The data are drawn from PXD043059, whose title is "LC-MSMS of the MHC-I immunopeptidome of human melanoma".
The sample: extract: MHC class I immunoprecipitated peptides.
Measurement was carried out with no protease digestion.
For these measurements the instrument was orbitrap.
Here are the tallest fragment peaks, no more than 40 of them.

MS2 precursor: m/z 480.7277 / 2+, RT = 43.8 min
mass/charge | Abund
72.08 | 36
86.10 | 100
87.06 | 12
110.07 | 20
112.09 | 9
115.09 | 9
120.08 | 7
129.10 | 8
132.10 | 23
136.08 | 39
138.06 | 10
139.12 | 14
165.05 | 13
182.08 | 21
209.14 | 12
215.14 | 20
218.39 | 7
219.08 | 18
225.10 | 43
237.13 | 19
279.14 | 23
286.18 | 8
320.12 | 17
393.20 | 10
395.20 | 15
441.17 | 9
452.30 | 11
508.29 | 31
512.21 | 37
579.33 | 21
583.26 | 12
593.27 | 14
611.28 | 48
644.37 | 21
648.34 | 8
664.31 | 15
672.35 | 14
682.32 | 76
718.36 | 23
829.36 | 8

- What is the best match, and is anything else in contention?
  SHSEAVAM(ox)L (99%)

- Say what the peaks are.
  [(86.10, "L/I immonium"), (682.32, "b7"), (611.28, "b6"), (225.10, "b2"), (512.21, "b5"), (72.08, "V immonium"), (279.14, "y2"), (132.10, "y1"), (110.07, "H immonium"), (215.14, "y2-CH4SO"), (219.08, "internal AM(ox)"), (664.31, "b7-H2O"), (672.35, "y7-CH4SO"), (593.27, "b6-H2O"), (441.17, "b4"), (286.18, "y3-CH4SO")]

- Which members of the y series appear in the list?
  y1 and y2.

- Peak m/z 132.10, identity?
  What appears at m/z 132.10 is y1, namely the last residue (L), charge 1+.

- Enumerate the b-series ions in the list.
  b2, b4, b5, b6 and b7.

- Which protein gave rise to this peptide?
  Ligand of Numb protein X 2 (LNX2, Q8N448), residues 531 to 539.